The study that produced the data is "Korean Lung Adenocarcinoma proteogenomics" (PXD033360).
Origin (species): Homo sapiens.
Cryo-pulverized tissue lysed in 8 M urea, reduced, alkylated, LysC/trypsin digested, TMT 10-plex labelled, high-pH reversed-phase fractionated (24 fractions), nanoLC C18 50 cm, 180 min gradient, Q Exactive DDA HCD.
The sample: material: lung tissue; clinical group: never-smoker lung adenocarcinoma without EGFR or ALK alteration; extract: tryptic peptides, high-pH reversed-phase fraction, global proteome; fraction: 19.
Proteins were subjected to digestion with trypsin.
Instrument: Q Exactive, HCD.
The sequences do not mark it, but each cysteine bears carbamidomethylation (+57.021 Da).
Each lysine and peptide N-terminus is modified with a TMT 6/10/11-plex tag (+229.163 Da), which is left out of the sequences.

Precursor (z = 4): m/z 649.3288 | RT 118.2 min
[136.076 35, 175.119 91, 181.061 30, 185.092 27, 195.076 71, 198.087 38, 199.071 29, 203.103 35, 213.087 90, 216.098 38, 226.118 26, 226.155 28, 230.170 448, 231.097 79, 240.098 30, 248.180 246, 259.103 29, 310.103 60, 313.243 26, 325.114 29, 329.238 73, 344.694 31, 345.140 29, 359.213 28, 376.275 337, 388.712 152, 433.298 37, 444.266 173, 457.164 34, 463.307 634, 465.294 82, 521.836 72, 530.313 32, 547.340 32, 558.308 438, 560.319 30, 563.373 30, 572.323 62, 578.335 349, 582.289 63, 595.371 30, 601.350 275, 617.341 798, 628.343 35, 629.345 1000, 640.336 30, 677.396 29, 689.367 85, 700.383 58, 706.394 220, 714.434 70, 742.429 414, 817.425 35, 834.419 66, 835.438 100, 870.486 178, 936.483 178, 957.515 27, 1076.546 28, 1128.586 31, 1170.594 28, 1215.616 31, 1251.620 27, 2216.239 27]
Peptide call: VDNALQSGNSQESVTEQDSK, high
Order not shown by the fragments: G8-N9, E12-V14
What each peak is: 198.087 -> int QS-H2O | 203.103 -> int TE-CO | 213.087 -> int TE-H2O | 216.098 -> int QS | 230.170 -> tag ion | 231.097 -> int TE | 259.103 -> int SGN | 329.238 -> b1 | 344.694 -> y4-H2O^2+ | 345.140 -> int SQE | 376.275 -> y1 | 444.266 -> b2 | 463.307 -> y2 | 530.313 -> a3 | 558.308 -> b3 | 560.319 -> y3-H2O | 578.335 -> y3 | 601.350 -> a4 | 629.345 -> b4 | 689.367 -> y4-NH3 | 706.394 -> y4 | 714.434 -> a5 | 742.429 -> b5 | 817.425 -> y5-H2O | 835.438 -> y5 | 870.486 -> b6 | 936.483 -> y6 | 957.515 -> b7 | 1128.586 -> b9 | 1215.616 -> b10 | 1251.620 -> y9